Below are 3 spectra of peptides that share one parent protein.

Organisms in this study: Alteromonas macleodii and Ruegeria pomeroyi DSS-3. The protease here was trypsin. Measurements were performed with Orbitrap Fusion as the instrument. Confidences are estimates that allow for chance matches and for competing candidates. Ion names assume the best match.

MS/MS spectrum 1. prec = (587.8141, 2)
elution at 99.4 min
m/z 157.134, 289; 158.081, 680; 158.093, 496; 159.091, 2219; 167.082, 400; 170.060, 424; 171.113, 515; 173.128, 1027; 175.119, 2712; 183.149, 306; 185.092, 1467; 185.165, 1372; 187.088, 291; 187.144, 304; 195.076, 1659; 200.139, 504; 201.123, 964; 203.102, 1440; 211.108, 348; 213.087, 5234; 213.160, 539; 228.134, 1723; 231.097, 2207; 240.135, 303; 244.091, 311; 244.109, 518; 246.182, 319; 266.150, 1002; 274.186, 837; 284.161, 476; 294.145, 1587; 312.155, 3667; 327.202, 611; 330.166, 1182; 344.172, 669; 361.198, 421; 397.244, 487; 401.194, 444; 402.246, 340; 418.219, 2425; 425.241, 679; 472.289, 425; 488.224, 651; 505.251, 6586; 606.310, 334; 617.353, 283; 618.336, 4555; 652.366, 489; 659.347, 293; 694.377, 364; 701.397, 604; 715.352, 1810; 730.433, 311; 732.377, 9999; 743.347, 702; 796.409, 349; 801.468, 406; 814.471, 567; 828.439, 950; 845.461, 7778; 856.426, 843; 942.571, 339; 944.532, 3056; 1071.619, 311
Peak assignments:
175.119  y1 +R
361.198  y2 +W
418.219  y3 +G
505.251  y4 +S
618.336  y5 +L
732.377  y6 +N
845.461  y7 +L
944.532  y8 +V
231.097  b2 +ET
330.166  b3 +V
158.093  y1-NH3
344.172  y2-NH3
401.194  y3-NH3
488.224  y4-NH3
715.352  y6-NH3
828.439  y7-NH3
213.087  b2-H2O
312.155  b3-H2O
425.241  b4-H2O
652.366  b6-H2O
203.102  a2
173.128  internal-TV-CO
185.165  internal-VL-CO
200.139  internal-LN-CO
201.123  internal-TV
213.160  internal-VL
228.134  internal-LN
244.109  internal-GW
327.202  internal-VLN
159.091  Imm-W
Suggested sequence: ETVLNLSGWR (confidence 0.99)
Probably co-isolated: GADMALLDEIK, charge 2, m/z 588.30; its peaks: b3 244.091, y5 617.353, y6 730.433, y7 801.468

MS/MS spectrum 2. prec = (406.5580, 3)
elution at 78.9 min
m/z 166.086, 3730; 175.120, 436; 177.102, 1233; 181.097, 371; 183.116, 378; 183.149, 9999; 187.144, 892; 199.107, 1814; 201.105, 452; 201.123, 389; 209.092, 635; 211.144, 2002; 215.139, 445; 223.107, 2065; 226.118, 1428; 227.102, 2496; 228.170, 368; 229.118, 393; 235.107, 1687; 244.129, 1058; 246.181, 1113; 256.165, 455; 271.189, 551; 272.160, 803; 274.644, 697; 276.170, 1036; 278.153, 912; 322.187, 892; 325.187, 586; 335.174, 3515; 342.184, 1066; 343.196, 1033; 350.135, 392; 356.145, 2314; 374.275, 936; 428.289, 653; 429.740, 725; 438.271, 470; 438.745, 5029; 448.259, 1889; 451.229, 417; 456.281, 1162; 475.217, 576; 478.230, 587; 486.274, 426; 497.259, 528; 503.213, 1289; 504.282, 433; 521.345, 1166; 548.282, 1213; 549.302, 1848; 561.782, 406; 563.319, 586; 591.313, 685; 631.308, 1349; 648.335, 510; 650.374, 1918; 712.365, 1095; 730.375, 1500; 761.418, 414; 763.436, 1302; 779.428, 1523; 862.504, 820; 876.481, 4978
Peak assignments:
246.181  y2 +VK
374.275  y3 +K
521.345  y4 +F
779.428  y6 +EE
876.481  y7 +P
438.745  y7 2+
342.184  b3 +MPI
228.170  y2-H2O
761.418  y6-H2O
429.740  y7-H2O 2+
478.230  b8-NH3 2+
201.105  a2
356.145  internal-PEE
503.213  internal-PEEF
504.282  internal-EFKV
631.308  internal-PEEFK
730.375  internal-PEEFKV
Suggested sequence: MPIPEEFKVK (confidence 0.99)
Probably co-isolated: LDKVLTTLGMK, charge 3, m/z 406.91; its peaks: b2 229.118, y2 278.153, y3 335.174, y4 448.259, b4 456.281, y5 549.302, y7 763.436, y8 862.504

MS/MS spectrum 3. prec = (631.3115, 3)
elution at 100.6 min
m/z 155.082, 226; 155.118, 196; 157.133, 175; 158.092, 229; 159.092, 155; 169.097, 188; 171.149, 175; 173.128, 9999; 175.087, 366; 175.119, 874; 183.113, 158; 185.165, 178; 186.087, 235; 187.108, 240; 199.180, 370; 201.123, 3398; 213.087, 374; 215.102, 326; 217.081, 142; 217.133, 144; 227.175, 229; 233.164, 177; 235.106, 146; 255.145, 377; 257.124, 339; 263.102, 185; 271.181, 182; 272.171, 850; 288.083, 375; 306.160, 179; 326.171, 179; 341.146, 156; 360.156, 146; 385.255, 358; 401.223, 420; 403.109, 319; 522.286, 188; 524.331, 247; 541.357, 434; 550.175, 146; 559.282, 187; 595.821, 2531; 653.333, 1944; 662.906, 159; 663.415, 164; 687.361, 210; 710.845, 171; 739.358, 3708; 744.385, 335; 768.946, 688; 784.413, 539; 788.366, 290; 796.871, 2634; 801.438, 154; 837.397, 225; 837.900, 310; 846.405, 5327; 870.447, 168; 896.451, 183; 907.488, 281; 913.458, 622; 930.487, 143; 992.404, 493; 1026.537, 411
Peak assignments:
175.119  y1 +R
272.171  y2 +P
385.255  y3 +I
541.357  y4 +R
271.181  y4 2+
801.438  y6 +ME
401.223  y6 2+
930.487  y7 +E
522.286  y8 2+ +L
595.821  y9 2+ +F
653.333  y10 2+ +D
710.845  y11 2+ +D
739.358  y12 2+ +G
796.871  y13 2+ +D
846.405  y14 2+ +V
201.123  b2 +TV
158.092  y1-NH3
255.145  y2-NH3
524.331  y4-NH3
784.413  y6-NH3
913.458  y7-NH3
1026.537  y8-NH3
837.397  y14-H2O 2+
837.900  y14-NH3 2+
183.113  b2-H2O
173.128  a2
187.108  internal-VD-CO
215.102  internal-VD
235.106  internal-DF-CO
263.102  internal-DF
288.083  internal-DGD
403.109  internal-DGDD
Suggested sequence: TVVDGDDFLEMERIPR (confidence 0.99)

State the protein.
Soluble pyridine nucleotide transhydrogenase (sthA, Q5LLU3, Ruegeria pomeroyi).

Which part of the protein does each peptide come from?
ETVLNLSGWR (57-66), TVVDGDDFLEMERIPR (162-177), MPIPEEFKVK (462-471).

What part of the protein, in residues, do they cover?
Sequence coverage: 36/475 residues, 8%.